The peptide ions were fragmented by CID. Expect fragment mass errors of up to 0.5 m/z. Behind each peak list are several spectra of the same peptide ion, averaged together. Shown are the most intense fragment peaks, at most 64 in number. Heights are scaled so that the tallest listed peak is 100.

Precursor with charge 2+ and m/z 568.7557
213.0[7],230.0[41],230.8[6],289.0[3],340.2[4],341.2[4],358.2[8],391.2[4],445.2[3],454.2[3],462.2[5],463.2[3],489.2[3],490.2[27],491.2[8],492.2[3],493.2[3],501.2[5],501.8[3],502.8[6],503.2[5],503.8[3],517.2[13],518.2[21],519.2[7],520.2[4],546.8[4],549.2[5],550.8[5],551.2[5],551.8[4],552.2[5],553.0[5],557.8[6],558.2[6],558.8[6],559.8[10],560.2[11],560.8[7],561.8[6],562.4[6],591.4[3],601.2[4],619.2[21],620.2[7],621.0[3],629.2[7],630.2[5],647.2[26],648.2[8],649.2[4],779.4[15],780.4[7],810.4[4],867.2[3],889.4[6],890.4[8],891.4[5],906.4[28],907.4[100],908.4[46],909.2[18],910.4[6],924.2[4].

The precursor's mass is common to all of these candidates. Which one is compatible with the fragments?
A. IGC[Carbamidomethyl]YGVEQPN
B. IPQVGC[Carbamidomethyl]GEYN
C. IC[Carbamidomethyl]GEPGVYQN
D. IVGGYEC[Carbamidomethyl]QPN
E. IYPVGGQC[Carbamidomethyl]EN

The answer is D. Totals of matched b and y ions: 5 for A, 0 for B, 0 for C, 12 for D and 0 for E.

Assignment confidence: 99%
Peak labels: 230.0 is y2; 358.2 is y3; 518.2 is y4; 647.2 is y5; 810.4 is y6; 867.2 is y7; 490.2 is b5; 619.2 is b6; 779.4 is b7; 907.4 is b8; 340.2 is y3-H2O; 501.2 is y4-NH3; 629.2 is y5-H2O; 906.4 is y8-H2O; 601.2 is b6-H2O; 889.4 is b8-H2O; 890.4 is b8-NH3; 559.8 is p-H2O²⁺; 491.2 is b5 M+1; 519.2 is y4 M+1; 620.2 is b6 M+1; 648.2 is y5 M+1; 780.4 is b7 M+1; 891.4 is b8-NH3 M+1; 908.4 is b8 M+1